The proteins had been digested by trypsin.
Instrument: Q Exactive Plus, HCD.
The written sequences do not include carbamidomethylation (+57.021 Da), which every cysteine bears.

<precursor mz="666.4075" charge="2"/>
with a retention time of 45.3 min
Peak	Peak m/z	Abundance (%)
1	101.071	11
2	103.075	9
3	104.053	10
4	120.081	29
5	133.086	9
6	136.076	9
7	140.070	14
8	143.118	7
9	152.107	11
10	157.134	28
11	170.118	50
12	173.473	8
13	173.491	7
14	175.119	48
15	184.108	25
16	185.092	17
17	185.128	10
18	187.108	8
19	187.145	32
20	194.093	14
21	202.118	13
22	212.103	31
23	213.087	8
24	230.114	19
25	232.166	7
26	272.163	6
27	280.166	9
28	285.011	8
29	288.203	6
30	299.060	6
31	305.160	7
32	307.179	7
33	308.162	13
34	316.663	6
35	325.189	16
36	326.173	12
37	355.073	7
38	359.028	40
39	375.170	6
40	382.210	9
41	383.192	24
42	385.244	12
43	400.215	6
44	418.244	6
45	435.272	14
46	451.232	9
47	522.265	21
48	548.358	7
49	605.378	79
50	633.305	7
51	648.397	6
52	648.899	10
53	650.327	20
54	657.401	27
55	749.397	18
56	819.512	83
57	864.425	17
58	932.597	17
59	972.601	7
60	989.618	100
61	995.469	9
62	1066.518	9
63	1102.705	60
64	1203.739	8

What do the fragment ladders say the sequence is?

Precursor: m/z 666.4075; charge: 2+; neutral mass: 1330.800 Da.

y-ion series, C-terminus onward, starting at 19.018 (water plus a proton):
y1 175.119: +156.101 = R
y2 288.203: +113.084 = L/I
y3 435.272: +147.069 = F
y4 548.358: +113.086 = L/I
y5 605.378: +57.020 = G
y? 819.512: +214.134 = possibly L/I + T
y? 932.597: +113.085 = L/I
y? 989.618: +57.021 = G
y? 1102.705: +113.087 = L/I
y? 1203.739: +101.034 = T
Last y ion to MH+: 128.07 = Q

The b series is read from the N-terminus and starts from a proton (1.007):
b2 230.114: +229.107 = possibly Q + T
b4 400.215: +170.101 = possibly A + V, or G + L/I

What the steps support is QTLGL[gap 214.134]GLFLR; they leave the rest open. Read L as L or I.

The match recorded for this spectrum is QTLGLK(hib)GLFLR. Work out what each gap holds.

214.134 Da is K(hib), whose residues add up to 214.132.
The peptide's calculated mass is 1330.797 Da.

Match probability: 90%
Ions assigned:
- 101.07: a(1)
- 120.08: imm F
- 175.12: y(1)
- 202.12: a(2)
- 212.10: b(2)-H2O
- 213.09: b(2)-NH3
- 230.11: b(2)
- 272.16: internal-K(hib)G
- 288.20: y(2)
- 325.19: b(3)-H2O
- 326.17: b(3)-NH3
- 382.21: b(4)-H2O
- 383.19: b(4)-NH3
- 385.24: internal-GLK(hib)
- 400.22: b(4)
- 418.24: y(3)-NH3
- 435.27: y(3)
- 548.36: y(4)
- 605.38: y(5)
- 657.40: p-H2O²⁺
- 819.51: y(6)
- 932.60: y(7)
- 989.62: y(8)
- 1102.71: y(9)
- 1203.74: y(10)